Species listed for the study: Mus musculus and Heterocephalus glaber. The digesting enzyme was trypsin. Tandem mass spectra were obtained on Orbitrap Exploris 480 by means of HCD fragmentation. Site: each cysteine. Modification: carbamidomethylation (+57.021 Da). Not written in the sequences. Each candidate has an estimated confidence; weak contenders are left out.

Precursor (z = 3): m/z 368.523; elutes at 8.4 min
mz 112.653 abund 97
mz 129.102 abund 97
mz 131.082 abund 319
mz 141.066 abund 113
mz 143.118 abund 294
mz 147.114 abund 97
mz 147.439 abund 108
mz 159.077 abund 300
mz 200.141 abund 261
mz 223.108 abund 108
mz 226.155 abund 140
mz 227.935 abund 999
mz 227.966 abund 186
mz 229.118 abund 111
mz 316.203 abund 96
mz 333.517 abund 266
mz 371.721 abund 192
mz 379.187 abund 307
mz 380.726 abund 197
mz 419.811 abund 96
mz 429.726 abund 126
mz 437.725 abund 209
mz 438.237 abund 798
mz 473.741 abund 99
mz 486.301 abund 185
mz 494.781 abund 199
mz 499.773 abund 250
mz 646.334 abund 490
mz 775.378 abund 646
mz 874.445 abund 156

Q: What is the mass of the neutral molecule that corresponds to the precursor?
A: Multiplying (m/z − 1.00728) by 3 gives a neutral mass of 1102.547 Da.

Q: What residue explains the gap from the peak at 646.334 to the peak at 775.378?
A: The gap equals 129.044 and corresponds to glutamate (E), which has a residue mass of 129.043.

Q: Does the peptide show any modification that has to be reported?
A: No, none.

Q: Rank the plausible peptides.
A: ASAVECGGPKK
Probability correct: 99%

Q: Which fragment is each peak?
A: 147.114 [y(1)] | 486.301 [y(5)] | 646.334 [y(6)] | 775.378 [y(7)] | 874.445 [y(8)] | 437.725 [y(8) 2+] | 159.077 [b(2)] | 129.102 [y(1)-H2O] | 379.187 [y(7)-H2O 2+] | 141.066 [b(2)-H2O] | 131.082 [a(2)]

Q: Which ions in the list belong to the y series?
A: y1, y5, y6, y7 and y8.

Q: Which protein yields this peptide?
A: Rab-3A-interacting protein (Rab3ip, Q68EF0, Mus musculus), residues 336 to 346; number of other genes with the same peptide: 2.

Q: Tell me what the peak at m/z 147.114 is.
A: At m/z 147.114 the ion is y(1), which denotes the last residue (K), charge 1+.